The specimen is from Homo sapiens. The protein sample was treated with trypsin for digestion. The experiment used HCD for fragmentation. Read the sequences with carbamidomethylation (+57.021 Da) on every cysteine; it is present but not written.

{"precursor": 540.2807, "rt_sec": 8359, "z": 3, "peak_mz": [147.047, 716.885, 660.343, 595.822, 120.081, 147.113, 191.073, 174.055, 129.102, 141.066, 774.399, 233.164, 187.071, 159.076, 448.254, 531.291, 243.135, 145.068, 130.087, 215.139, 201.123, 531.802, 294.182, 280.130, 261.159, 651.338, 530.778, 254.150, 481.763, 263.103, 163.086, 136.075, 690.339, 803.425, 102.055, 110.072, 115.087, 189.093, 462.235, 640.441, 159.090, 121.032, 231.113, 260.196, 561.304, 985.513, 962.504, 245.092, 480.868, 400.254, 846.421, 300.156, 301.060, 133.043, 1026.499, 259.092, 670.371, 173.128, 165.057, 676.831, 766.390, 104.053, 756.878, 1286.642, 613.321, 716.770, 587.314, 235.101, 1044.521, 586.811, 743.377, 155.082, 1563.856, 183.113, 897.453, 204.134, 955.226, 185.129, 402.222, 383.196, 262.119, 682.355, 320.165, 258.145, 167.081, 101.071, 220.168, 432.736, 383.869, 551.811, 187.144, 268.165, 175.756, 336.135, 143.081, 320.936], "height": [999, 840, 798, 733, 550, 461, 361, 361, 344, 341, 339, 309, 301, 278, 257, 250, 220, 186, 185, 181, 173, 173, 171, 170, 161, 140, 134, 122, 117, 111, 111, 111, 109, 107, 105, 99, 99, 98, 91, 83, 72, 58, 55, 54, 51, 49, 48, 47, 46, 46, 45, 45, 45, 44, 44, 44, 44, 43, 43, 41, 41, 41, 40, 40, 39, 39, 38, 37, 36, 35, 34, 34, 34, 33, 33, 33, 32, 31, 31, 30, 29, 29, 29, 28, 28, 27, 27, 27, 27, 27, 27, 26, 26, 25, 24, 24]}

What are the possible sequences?
ADLEEVVRVCPGFK
Assignment confidence: 0.99
Alternatives: none

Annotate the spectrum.
- Imm-E, 102.055
- Imm-F, 120.081
- y1-H2O, 129.102
- y1-NH3, 130.087
- Imm-C(cam), 133.043
- y1, 147.113
- internal-PG, 155.082
- a2, 159.076
- b2, 187.071
- internal-LE-CO, 215.139
- internal-LE, 243.135
- internal-EE, 259.092
- y2, 294.182
- b3, 300.156
- y4, 448.254
- y8++, 481.763
- y10-H2O++, 586.811
- y10-NH3++, 587.314
- y10++, 595.822
- y11-H2O++, 651.338
- y11++, 660.343
- y12++, 716.885
- y13++, 774.399
- y7-NH3, 846.421

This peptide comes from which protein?
Tetratricopeptide repeat protein 22 (TTC22, Q5TAA0), residues 371 to 384.

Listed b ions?
b2 and b3.